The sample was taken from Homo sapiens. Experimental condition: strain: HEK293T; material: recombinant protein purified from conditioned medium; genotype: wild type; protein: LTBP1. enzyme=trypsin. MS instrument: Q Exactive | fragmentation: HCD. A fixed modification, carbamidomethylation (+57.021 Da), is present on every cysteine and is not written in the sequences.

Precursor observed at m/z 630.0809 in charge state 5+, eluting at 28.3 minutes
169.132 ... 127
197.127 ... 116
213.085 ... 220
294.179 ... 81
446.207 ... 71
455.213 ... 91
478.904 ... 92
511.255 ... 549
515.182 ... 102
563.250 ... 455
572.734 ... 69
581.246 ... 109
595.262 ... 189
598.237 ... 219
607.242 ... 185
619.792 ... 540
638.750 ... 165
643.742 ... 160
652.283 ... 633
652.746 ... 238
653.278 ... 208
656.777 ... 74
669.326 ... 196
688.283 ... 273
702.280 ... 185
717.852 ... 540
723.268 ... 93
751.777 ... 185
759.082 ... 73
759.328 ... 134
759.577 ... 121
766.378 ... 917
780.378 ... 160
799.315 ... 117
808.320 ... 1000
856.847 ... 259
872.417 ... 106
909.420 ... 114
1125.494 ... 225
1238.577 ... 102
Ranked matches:
  IGFGPDPTFSSCVPDPPVISEEKGPCYR with a calcium ion in place of two protons (+37.947 Da) (unlocalised) 40%
Observed mass: 3145.368 Da
Annotated peaks:
| m/z | ion |
|---|---|
| 766.38 | y13++ |
| 652.28 | y5+ |
| 511.26 | y13+++ |
| 717.85 | y12++ |
| 619.79 | y10++ |
| 563.25 | y9++ |
| 1125.49 | y9+ |
| 213.09 | internal PD |
| 669.33 | y11++ |
| 595.26 | y4+ |
| 780.38 | y6+ |
| 169.13 | internal VP-CO |
| 197.13 | internal VP |
| 909.42 | y7+ |
| 872.42 | y15++ |
| 1238.58 | y10+ |
| 478.90 | y12+++ |
| 455.21 | y7++ |
| 294.18 | internal PPV |
| 446.21 | y7-H2O++ |